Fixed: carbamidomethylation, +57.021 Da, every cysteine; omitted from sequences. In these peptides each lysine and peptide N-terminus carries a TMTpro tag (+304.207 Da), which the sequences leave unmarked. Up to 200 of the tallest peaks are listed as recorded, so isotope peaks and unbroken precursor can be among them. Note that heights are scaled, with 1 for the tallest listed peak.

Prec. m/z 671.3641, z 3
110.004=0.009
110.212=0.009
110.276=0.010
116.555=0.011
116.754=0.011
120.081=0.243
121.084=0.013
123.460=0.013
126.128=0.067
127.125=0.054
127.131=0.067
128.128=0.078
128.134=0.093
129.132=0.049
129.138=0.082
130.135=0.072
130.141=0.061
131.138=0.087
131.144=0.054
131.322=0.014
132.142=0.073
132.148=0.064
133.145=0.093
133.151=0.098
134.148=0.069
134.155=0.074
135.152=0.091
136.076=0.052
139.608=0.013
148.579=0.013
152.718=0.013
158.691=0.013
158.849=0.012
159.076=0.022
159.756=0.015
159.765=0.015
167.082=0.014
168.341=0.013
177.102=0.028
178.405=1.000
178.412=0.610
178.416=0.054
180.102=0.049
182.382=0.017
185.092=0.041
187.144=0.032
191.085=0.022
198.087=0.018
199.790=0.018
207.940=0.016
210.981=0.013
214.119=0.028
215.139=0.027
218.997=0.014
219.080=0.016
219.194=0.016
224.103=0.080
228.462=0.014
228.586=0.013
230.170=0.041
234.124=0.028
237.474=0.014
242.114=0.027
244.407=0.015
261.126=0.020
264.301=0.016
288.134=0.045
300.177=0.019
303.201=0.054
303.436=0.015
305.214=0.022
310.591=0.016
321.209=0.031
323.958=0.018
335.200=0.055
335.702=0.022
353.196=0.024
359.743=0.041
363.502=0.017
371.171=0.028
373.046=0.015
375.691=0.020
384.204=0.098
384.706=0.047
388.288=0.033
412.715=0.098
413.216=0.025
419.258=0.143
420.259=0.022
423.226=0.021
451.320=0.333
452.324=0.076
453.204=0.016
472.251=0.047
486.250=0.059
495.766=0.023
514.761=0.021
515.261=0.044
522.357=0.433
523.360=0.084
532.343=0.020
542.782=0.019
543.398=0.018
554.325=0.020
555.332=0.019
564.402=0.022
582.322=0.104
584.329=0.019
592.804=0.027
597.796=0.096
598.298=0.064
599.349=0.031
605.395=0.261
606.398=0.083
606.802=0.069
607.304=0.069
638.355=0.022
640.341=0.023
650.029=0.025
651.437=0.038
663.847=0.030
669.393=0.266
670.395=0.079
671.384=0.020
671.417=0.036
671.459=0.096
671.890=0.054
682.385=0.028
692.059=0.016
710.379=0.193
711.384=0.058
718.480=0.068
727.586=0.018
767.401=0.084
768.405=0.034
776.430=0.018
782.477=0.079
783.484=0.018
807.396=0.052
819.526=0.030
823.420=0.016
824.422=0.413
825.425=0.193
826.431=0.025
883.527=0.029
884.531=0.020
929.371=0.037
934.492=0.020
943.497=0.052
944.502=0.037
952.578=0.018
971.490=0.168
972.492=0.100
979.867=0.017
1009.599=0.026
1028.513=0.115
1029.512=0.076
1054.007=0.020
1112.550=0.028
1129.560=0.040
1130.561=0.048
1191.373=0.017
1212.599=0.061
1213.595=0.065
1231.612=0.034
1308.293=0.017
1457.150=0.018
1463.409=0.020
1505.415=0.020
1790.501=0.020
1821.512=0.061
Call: NYQGGFGTTLM(ox)AK
Confidence: 99%
Also possible: none
Mods: oxidation on M11; Molecular formula: C77[13C]14H144N18[15N]4O26S; Mass error: +0.5 ppm; Taxon: Homo sapiens; Neutral mass: 2011.070 Da; Order not shown by the fragments: none
Fragment assignments: y2 (522.357), b5 (824.422), y1 (451.320), y3 (669.393), y3-CH4SO (605.395), imm F (120.081), b5 13C (825.425), b3 (710.379), b6 (971.490), b1 (419.258), b7 (1028.513), b2 (582.322), b6 13C (972.492), reporter (133.151), reporter (133.145), reporter (128.134), reporter (135.152), reporter (131.138), b4 (767.401), y2 13C (523.360), y3-CH4SO 13C (606.398), reporter (129.138), y3 13C (670.395), y4 (782.477), reporter (128.128), b7 13C (1029.512), y1 13C (452.324), reporter (134.155), reporter (132.142), reporter (130.135), reporter (134.148), y4-CH4SO (718.480), reporter (127.131), reporter (126.128), b9-H2O 13C (1213.595), reporter (132.148), reporter (130.141), b9-H2O (1212.599), b3 13C (711.384), y3(2+) (335.200), y3-CH4SO(2+) (303.201), reporter (131.144), reporter (127.125), imm Y (136.076), b5-NH3 (807.396), a6 (943.497), reporter (129.132), b8 13C (1130.561), b8 (1129.560), a6 13C (944.502), b4 13C (768.405), internal-TL-CO (187.144), y5-CH4SO (819.526), y5 (883.527), a3 (682.385), internal-TL (215.139), b5 13C2 (826.431), prec-CH4SO(3+) (650.029), y3(2+) 13C (335.702), whole tag (305.214), b1 13C (420.259), internal-GT (159.076), internal-M(ox)A-CO (191.085), y5 13C (884.531), a2 (554.325), internal-LM(ox) (261.126), y4 13C (783.484), internal-M(ox)A (219.080), imm F 13C (121.084)

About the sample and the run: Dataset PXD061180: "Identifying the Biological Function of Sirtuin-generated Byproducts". Biological source: Homo sapiens. The study asks whether O-acetyl-ADP-ribose, a byproduct of sirtuin deacetylation, and related metabolites bind proteins. HCT116 cell lysates were treated with water or each metabolite, heated over a temperature gradient, and the soluble proteome was quantified in one TMTpro multiplex using a proteome integral solubility (PISA) assay. The runs are basic reversed-phase fractions of that single multiplex. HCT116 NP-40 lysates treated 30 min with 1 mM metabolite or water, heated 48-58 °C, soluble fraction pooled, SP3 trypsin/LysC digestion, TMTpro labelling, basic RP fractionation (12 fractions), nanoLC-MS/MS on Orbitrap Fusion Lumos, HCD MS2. Conditions of this sample: strain: HCT116; material: cell lysate; extract: soluble fraction after 48-58 °C heat gradient; multiplexed treatments: water control, O-acetyl-ADP-ribose, ADP-ribose, nicotinamide, NAD, AMP (1 mM each). Digestion of the proteins employed trypsin. Instrument: Orbitrap Fusion Lumos; fragmentation: HCD.